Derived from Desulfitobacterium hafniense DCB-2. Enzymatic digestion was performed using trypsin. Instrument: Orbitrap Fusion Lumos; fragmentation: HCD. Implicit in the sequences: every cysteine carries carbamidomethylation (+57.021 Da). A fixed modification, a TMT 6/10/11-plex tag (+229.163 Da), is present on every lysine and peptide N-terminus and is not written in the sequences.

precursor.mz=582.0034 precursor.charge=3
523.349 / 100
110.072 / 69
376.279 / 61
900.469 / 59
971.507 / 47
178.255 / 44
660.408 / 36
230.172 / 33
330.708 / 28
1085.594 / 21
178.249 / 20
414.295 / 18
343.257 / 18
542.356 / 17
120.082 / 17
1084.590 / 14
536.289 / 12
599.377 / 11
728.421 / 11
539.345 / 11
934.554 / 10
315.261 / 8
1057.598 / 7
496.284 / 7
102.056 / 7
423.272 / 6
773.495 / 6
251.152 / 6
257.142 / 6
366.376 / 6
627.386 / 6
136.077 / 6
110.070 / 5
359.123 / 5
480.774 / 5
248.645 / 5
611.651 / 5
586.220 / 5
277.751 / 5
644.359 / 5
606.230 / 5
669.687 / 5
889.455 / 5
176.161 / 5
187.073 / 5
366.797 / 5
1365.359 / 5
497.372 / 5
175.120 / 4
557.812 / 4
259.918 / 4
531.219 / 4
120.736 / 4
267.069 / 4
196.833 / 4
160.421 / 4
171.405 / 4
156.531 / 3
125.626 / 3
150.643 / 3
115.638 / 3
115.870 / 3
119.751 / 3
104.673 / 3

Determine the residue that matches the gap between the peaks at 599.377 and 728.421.
The gap comes to 129.044. The residue that fits is glutamate (E), residue mass 129.043.

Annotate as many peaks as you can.
y1 +K 376.279 | y2 +F 523.349 | y3 +H 660.408 | y3++ 330.708 | y4 +L 773.495 | b1 +I 343.257 | b2 +A 414.295 | b3 +Q 542.356 | b4 +G 599.377 | b5 +E 728.421 | b7 +GD 900.469 | b8 +A 971.507 | b9 +L 1084.590 | a1 315.261 | int(GE) 187.073 | int(LH) 251.152 | int(GEGD) 359.123 | immonium E 102.056 | immonium H 110.072 | immonium F 120.082 | cleaved tag 230.172

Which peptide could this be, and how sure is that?
IAQGEGDALHFK (confident)

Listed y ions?
y1, y2, y3 and y4.

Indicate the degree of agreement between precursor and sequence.
Theory gives m/z 581.9980; the error is then +9.3 ppm.

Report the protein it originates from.
Amino acid permease-associated region (Dhaf_1325, B8G263), residues 386 to 397.